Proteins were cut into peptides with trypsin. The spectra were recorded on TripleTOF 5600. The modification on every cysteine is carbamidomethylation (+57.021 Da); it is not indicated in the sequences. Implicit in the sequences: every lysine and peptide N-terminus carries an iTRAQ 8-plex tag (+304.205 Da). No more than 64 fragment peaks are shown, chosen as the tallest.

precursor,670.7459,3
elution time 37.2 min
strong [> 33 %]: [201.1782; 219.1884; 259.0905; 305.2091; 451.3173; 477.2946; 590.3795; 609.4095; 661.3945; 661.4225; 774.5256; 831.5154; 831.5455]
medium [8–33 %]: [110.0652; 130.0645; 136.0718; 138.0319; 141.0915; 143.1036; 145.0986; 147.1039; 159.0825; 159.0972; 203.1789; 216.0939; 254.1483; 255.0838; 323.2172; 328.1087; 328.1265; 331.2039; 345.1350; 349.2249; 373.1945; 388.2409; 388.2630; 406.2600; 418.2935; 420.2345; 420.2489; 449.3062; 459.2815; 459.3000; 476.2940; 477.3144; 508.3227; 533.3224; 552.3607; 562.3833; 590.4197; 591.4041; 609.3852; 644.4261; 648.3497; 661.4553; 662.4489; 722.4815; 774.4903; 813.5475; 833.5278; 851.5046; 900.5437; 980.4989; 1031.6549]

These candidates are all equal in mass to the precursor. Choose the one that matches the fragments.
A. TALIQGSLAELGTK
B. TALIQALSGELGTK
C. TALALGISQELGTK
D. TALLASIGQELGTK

Candidate C: TALALGISQELGTK. Counting the matched b and y ions gives 9 for A, 9 for B, 12 for C and 10 for D.

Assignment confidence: high, 99%
Assigned peaks: 590.38 b(3), 451.32 y(1), 661.42 b(4), 831.52 b(6), 477.29 b(2), 305.21 tag ion, 609.39 y(3), 406.26 b(1), 722.48 y(4), 552.36 y(2), 459.28 b(2)-H2O, 774.49 b(5), 449.31 a(2), 562.38 a(3), 851.50 y(5), 1031.65 b(8)